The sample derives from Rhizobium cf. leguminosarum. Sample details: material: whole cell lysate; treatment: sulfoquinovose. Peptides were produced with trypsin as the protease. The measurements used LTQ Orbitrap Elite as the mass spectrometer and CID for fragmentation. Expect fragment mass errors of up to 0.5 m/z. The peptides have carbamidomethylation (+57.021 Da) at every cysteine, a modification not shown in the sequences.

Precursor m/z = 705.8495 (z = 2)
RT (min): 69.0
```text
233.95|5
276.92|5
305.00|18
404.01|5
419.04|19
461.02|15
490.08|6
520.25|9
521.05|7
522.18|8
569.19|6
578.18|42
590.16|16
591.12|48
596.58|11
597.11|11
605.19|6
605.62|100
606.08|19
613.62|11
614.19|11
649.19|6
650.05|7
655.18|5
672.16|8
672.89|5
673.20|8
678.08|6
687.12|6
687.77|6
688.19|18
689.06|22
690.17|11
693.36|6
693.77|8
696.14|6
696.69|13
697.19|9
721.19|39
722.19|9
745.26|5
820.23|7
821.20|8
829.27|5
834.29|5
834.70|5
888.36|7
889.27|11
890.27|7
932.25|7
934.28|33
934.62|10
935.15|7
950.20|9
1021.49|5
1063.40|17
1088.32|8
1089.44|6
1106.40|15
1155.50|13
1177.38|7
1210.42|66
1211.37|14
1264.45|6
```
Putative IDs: {"TVFENVMEGVASK": "99%"}
PTMs: none; Chemical formula: C61H99N15O21S; Theoretical neutral mass: 1409.6861 Da; Explained intensity: 57%; Bond coverage: 12 of 12; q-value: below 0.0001; Order not fixed by the main ion series: none
Matched peaks:
233.95 y_2+
305.00 y_3+
404.01 y_4+
461.02 y_5+
590.16 y_6+
591.12 b_5+
605.62 y_11++
655.18 y_12++
672.16 b_6-H2O+
673.20 b_6-NH3+
696.69 precursor-H2O++
721.19 y_7+
722.19 y_7+ isotope
820.23 y_8+
821.20 b_7+
932.25 b_8-H2O+
934.28 y_9+
950.20 b_8+
1063.40 y_10+
1088.32 b_10-H2O+
1106.40 b_10+
1177.38 b_11+
1210.42 y_11+
1211.37 y_11+ isotope
1264.45 b_12+